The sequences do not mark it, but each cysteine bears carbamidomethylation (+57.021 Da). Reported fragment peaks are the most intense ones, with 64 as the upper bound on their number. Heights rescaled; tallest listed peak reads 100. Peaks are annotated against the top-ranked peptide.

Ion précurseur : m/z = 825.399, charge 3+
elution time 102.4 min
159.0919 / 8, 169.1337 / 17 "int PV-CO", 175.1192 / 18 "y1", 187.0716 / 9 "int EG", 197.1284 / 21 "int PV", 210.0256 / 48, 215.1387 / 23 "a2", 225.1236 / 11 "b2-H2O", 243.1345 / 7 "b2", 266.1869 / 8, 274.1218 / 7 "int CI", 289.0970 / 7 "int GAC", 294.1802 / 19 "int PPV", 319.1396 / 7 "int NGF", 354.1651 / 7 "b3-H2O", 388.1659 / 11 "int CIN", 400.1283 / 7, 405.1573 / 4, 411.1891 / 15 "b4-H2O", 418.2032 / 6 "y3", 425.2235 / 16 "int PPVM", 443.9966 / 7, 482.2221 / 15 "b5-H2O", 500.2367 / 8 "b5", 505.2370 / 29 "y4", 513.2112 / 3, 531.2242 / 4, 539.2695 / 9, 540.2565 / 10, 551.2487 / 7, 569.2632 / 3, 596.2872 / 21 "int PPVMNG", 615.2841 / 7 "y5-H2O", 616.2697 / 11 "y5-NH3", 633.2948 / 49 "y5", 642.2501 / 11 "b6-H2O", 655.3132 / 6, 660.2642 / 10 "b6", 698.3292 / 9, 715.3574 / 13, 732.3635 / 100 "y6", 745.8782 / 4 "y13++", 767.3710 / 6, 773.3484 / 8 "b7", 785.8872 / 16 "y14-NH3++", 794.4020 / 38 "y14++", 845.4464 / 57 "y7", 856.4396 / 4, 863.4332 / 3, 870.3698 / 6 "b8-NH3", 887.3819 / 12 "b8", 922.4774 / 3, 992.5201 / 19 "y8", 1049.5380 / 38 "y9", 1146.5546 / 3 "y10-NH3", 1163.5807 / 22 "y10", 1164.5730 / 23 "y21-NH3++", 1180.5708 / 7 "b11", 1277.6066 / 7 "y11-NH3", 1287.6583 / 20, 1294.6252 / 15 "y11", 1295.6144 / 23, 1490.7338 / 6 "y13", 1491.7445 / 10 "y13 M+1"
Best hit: EIEGACINPPVMNGFIVQSNER (near certain, 99%)
Matched intensity: 79%; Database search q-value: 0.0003; Measured neutral mass: 2473.175 Da; Residues whose order the peaks leave open: E1-I2, E3-A5, P10-V11, N20-E21

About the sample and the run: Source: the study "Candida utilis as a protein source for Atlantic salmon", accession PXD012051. Biological source: Salmo salar. Sample conditions: material: blood plasma. Cleavage enzyme: trypsin. MS instrument: Q Exactive.